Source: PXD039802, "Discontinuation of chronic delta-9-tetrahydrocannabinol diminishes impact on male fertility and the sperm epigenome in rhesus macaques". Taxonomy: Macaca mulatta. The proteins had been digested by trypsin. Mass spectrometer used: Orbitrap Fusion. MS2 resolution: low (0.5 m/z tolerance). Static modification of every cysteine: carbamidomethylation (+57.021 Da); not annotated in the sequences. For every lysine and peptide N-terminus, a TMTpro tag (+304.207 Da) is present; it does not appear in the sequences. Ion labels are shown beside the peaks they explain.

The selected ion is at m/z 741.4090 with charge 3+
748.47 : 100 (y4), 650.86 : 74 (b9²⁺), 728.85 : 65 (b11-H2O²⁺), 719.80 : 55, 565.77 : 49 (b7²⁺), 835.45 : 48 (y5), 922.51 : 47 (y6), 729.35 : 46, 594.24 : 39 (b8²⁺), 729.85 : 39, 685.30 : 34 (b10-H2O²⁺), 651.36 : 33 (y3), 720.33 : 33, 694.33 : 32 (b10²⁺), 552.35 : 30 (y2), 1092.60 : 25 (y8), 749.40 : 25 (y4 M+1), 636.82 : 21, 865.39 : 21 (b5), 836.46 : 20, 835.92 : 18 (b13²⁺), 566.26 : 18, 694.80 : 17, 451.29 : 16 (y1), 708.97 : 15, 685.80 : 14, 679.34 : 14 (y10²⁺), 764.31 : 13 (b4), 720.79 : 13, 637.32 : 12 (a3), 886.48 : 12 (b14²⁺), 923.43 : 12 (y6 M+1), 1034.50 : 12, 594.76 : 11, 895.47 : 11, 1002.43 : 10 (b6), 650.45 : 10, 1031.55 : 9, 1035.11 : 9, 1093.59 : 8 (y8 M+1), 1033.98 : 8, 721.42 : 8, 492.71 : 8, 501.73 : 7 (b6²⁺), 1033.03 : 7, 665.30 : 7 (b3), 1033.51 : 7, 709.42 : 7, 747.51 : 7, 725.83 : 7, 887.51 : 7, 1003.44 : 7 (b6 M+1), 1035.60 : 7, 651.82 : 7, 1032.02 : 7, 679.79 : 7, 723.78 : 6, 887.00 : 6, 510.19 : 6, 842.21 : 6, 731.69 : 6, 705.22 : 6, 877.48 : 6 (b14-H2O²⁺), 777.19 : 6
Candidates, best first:
* ACEVTHQGLSSPVTK, probability 0.99
Modified residues: only the fixed ones
Calculated mass: 2221.2022 Da
Mass error: +1.3 ppm
Share of listed intensity explained: 61%
Cleavages seen: 12 of 14
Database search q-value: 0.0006
Neutral mass: 2221.205 Da